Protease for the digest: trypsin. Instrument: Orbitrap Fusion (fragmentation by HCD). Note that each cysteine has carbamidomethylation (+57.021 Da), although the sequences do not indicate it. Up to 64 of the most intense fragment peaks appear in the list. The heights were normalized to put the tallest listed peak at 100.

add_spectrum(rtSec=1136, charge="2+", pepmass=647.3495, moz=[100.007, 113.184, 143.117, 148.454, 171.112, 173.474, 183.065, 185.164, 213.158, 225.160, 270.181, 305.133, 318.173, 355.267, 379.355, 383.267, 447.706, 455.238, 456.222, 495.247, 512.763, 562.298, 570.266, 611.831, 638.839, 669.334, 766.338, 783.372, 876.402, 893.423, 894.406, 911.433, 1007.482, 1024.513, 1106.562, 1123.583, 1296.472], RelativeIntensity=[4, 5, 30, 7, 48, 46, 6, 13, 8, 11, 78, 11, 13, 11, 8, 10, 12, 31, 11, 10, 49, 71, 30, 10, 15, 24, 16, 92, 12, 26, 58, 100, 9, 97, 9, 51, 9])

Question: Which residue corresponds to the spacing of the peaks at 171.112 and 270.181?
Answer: The step is 99.069; valine (V) has residue mass 99.068 and matches it.

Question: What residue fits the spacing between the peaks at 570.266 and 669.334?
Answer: The match is valine (V): gap 99.068, residue mass 99.068.

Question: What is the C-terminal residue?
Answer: K, that is, lysine.

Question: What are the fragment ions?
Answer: a2 (143.117) | b2 (171.112) | internal VL-CO (185.164) | internal VL (213.158) | b3 (270.181) | y3 (318.173) | b4 (383.267) | y8-NH3++ (447.706) | y4 (455.238) | y8++ (456.222) | y9++ (512.763) | y10++ (562.298) | y5 (570.266) | y11++ (611.831) | precursor-NH3++ (638.839) | y6 (669.334) | y7-NH3 (766.338) | y7 (783.372) | y8-H2O (893.423) | y8-NH3 (894.406) | y8 (911.433) | y9-NH3 (1007.482) | y9 (1024.513) | y10-NH3 (1106.562) | y10 (1123.583)

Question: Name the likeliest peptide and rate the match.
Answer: AVVLQNVDHGNK
Est. probability: 99%

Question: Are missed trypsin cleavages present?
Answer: No, none.

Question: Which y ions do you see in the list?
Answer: y3, y4, y5, y6, y7, y8, y9, y10 and y11.

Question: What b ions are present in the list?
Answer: b2, b3 and b4.

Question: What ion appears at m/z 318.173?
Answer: Peak at m/z 318.173, assigned y3: the last 3 residues (GNK), charge 1+.